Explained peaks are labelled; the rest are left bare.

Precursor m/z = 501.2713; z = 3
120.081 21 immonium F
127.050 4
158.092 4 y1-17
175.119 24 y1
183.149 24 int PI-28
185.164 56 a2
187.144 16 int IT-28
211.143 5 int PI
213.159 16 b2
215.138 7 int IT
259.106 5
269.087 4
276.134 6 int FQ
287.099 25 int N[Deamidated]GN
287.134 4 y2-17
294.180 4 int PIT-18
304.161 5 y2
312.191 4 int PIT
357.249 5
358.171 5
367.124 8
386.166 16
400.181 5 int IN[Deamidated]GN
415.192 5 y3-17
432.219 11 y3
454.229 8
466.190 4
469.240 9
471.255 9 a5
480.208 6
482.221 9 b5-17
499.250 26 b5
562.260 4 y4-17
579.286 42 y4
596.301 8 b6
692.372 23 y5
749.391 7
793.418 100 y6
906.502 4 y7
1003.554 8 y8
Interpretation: VIN[Deamidated]GNPITIFQER
Probability: 0.90
Other candidates: VINGN[Deamidated]PITIFQER (confidence 0.10)
Modified residues: deamidation on N3
Theoretical neutral mass: 1500.7936 Da
Precursor error: -1.0 ppm
Intensity explained: 85%
Bonds covered: 9 of 12
Protein match: Glyceraldehyde-3-phosphate dehydrogenase (GAPDH, P04406)
Location: 68-80
Organism: Homo sapiens
Precursor neutral mass: 1500.792 Da

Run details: Sample origin: Homo sapiens. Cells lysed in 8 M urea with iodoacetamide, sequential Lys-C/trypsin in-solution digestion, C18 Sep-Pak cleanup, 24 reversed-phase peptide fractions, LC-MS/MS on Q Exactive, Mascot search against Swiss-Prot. Sample conditions: run type: fraction series; strain: MHCC97H; material: cells; health: hepatocellular carcinoma; method: Q Exactive, data-dependent LC-MS/MS. Fragmentation was carried out by HCD.